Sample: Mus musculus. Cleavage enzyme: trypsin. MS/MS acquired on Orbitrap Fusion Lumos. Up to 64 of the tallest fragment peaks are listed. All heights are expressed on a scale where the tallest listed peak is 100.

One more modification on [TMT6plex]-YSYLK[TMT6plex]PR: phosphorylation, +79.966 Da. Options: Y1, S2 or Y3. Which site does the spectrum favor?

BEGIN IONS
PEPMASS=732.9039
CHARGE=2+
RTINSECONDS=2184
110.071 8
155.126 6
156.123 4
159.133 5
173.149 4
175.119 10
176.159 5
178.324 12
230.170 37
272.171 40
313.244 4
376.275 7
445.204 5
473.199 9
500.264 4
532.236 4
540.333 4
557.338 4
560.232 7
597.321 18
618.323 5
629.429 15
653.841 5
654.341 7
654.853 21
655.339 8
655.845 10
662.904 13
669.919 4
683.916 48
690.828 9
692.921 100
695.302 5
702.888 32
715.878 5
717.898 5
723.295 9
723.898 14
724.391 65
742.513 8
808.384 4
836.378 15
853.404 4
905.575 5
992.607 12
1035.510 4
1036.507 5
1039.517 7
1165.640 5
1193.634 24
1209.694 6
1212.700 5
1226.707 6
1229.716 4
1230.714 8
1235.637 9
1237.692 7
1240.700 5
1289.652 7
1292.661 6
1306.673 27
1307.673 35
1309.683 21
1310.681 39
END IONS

The site is Y1, and the peptide is written [TMT6plex]-Y[Phospho]SYLK[TMT6plex]PR. b1 at 473.199 and y6 at 992.607: consistent with Y1, not with S2. A modification at Y1 accounts for b1 at 473.199, b2 at 560.232 and y6 at 992.607, whereas one at Y3 does not.

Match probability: 99%
Fragment matches:
ion	m/z
y1	175.12
cleaved tag	230.17
y2	272.17
a1	445.20
b1	473.20
a2	532.24
b2	560.23
b5^2	597.32
y3	629.43
parent-98^2	683.92
a3	695.30
b3	723.30
parent-18^2	723.90
parent-17^2	724.39
y4	742.51
a4	808.38
b4	836.38
y5	905.58
y6	992.61
a5	1165.64
b5	1193.63